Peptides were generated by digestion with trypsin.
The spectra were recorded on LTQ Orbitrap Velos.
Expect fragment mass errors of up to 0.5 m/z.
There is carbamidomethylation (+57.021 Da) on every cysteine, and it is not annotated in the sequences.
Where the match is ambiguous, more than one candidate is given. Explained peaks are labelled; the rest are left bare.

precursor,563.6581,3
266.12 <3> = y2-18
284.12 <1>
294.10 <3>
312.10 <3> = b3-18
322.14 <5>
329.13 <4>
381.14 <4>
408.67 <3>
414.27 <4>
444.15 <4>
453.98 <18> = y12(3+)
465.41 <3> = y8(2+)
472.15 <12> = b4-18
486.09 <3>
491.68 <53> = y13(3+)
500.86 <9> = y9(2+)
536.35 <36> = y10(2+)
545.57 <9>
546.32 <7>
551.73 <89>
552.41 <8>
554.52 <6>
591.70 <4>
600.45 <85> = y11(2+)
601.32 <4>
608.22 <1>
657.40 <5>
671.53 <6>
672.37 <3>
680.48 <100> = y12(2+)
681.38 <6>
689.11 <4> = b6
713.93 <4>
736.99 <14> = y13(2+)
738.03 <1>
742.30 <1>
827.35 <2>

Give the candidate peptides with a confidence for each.
ESLCQAALGLILK(+8.01)EK(+8.01), 99%